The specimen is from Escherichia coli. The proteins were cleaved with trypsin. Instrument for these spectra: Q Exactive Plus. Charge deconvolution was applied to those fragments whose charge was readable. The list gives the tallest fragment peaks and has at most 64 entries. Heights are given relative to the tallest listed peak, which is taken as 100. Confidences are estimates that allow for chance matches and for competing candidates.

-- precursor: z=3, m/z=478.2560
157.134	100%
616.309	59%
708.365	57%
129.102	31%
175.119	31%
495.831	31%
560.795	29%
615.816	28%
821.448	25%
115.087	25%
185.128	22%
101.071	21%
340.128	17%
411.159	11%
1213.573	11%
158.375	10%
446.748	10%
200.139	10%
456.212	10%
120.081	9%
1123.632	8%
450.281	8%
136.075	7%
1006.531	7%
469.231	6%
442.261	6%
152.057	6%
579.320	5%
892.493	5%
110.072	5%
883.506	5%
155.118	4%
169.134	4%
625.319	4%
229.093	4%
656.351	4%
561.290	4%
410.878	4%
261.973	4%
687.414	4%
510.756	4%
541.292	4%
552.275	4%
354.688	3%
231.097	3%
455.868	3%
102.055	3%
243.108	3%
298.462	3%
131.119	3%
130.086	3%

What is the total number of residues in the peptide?
12 residues long.

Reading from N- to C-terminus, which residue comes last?
Arginine (R)

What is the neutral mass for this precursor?
With 1.00728 as the proton mass, (m/z − 1.00728) × 3 = 1431.746 Da.

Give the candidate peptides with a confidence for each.
* ALQNNAIEEFKR	99%

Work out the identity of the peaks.
a2 (157.13), y10-NH3++ (616.31), y5 (708.37), y1 (175.12), y9++ (560.80), y10-H2O++ (615.82), y6 (821.45), b2 (185.13), Imm-Q (101.07), y7++ (446.75), Imm-F (120.08), y3 (450.28), y8 (1006.53), y4 (579.32), y7 (892.49), internal-NN (229.09), y9-NH3++ (552.28), y5++ (354.69), Imm-E (102.06), internal-QN (243.11)

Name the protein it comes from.
Chromosomal replication initiator protein DnaA (dnaA, Q8XBZ3), residues 213 to 224.

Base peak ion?
The ion a2 gives the peak at m/z 157.134; it corresponds to the first 2 residues (AL), charge 1+, minus CO.

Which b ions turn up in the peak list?
b2.

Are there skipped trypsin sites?
1, namely after K11.